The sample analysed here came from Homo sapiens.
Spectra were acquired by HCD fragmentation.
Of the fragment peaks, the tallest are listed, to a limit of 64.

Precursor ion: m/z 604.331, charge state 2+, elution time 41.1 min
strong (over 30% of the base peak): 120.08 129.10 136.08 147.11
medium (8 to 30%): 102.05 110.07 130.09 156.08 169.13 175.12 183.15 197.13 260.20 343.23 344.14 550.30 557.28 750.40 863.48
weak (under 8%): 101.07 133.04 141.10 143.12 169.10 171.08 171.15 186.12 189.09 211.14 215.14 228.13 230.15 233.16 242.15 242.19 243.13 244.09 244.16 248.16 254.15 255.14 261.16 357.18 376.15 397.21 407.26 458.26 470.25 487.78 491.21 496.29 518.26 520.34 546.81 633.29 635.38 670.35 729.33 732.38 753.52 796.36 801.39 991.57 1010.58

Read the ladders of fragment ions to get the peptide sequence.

Precursor at m/z 604.331 and 2+, hence neutral mass 1206.647 Da.

Here is the y series, read from the C-terminus and starting from water plus a proton (19.018):
y1 147.11: +128.09 = K
y2 260.20: +113.09 = L/I
y3 407.26: +147.06 = F
y4 520.34: +113.08 = L/I
y5 635.38: +115.04 = D
y6 750.40: +115.02 = D
y7 863.48: +113.08 = L/I
y8 991.57: +128.09 = K
Difference between MH+ and the last y ion: 216.08 = a gap that could be D + T, or E + S

b series, N-terminal residue first, counted from a proton (1.007):
b? 458.26: +457.25 = unidentified residues
b? 801.39: +343.13 = unidentified residues
The gap from the last b ion to the whole peptide (MH+, less water) is 388.25, which corresponds to unidentified residues

So far the sequence reads [gap 216.08]KLDDLFLK, with masses in place of the unread parts. Read L as L or I.

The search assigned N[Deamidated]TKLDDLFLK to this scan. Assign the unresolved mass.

216.08 = N[Deamidated]T (calculated 216.075)
Whole peptide: calculated 1206.650 Da, measured 1206.647.

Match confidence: 99%
Fragment assignments: 120.08: F immonium, 129.10: y1-18, 130.09: y1-17, 147.11: y1, 189.09: a2, 242.19: y2-18, 260.20: y2, 343.23: int. TKL, 344.14: int. LDD, 407.26: y3, 458.26: b4, 487.78: y8-17^2+, 491.21: int. DDLF, 496.29: y8^2+, 520.34: y4, 546.81: y9^2+, 635.38: y5, 732.38: y6-18, 750.40: y6, 801.39: b7, 863.48: y7, 991.57: y8